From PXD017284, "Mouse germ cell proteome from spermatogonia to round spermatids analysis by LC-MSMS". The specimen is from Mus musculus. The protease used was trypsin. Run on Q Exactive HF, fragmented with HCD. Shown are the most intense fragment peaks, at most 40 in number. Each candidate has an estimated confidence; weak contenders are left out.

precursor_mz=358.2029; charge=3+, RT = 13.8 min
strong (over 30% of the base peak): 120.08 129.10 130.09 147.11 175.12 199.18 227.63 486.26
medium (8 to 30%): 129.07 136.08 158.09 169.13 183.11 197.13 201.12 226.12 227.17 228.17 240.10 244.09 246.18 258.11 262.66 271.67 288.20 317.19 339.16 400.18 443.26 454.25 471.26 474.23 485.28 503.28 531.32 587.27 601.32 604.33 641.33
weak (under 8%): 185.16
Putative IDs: {"VKNEVQEVK": "secure, 99%"}
Modified residues: none
Theoretical neutral mass: 1071.5924 Da
Precursor error: -5.2 ppm
Intensity explained: 40%
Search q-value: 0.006
Protein match: Dynein axonemal heavy chain 8 (Dnah8, Q91XQ0)
Residues: 3360-3368
Organism: Mus musculus
Fragment annotation: {"y1": 147.11, "y2": 246.18, "y4": 503.28, "b2": 228.17, "b4": 471.26, "y1-H2O": 129.10, "y1-NH3": 130.09, "y4-H2O": 485.28, "y4-NH3": 486.26, "a4": 443.26}